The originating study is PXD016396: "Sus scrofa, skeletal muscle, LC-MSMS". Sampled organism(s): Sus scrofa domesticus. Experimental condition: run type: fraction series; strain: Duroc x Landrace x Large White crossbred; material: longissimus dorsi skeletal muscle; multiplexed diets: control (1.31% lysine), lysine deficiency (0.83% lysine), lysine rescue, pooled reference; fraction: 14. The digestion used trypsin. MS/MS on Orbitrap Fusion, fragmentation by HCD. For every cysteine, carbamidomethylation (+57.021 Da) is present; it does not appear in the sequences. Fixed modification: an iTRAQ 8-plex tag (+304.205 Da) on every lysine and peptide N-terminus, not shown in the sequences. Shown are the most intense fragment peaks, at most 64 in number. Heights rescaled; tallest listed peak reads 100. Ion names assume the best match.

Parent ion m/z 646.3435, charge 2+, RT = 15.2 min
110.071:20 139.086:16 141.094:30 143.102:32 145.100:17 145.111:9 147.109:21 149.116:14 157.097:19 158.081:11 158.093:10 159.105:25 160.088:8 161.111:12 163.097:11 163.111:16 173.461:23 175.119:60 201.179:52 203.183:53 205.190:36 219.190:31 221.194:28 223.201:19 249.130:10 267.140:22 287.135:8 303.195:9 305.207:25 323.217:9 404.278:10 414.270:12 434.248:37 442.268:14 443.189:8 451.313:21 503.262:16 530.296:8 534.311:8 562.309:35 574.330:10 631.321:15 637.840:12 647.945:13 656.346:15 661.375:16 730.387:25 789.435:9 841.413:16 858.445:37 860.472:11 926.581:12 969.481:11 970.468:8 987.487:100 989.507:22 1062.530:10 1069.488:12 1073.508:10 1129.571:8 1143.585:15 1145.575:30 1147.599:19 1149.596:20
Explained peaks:
| m/z | ion |
|---|---|
| 175.119 | y1 +R |
| 503.262 | y4 +AQE |
| 631.321 | y5 +Q |
| 730.387 | y6 +V |
| 858.445 | y7 +Q |
| 434.248 | b1 +E |
| 562.309 | b2 +Q |
| 661.375 | b3 +V |
| 789.435 | b4 +Q |
| 860.472 | b5 +A |
| 158.093 | y1-17 |
| 287.135 | y2-17 |
| 841.413 | y7-17 |
| 534.311 | a2 |
| 637.840 | parent-17^2+ |
Interpretation: EQVQAQER
Reliability: confident, 99%
Molecular formula: C46[13C]7H90N17[15N]O19; Matched intensity: 25%; Bonds covered: 6 of 7; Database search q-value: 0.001; Neutral mass: 1290.672 Da